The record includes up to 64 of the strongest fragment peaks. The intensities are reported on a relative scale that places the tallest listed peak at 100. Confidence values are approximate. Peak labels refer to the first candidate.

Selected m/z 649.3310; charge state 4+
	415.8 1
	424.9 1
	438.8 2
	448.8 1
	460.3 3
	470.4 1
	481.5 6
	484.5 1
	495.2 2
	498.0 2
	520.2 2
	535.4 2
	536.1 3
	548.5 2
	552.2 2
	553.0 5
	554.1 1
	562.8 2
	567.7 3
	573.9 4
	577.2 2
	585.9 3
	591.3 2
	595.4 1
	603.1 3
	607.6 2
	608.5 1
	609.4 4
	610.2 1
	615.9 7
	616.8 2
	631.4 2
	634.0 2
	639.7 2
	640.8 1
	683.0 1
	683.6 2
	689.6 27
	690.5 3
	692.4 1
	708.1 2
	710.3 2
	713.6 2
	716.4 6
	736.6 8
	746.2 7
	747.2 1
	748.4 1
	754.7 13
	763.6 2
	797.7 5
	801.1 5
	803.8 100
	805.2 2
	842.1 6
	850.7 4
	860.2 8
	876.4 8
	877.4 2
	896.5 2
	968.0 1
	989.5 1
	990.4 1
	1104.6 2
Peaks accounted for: [(689.6, "y11 2+"), (754.7, "y19 3+"), (520.2, "b5"), (876.4, "b8 +KDL"), (1104.6, "b10 +ID"), (609.4, "b11 2+ +L"), (803.8, "y13 2+ or y20 3+"), (877.4, "b8 isotope")]
ID: ADFDAKDLIDLFQQNLDLDKEK
Assignment confidence: 0.99
PTMs: none | Elemental formula: C115H180N28O40 | Error: +1.4 ppm | Share of listed intensity explained: 52% | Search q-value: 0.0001 | Measured neutral mass: 2593.295 Da | Order not shown by the fragments: A1-F3, D4-A5, K6-L8, I9-D10, F12-K22

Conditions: Organisms in this study: Bathymodiolus thermophilus and Bathymodiolus azoricus. Conditions of this sample: material: gill tissue. For digestion, trypsin was used. Expect fragment mass errors of up to 0.5 m/z.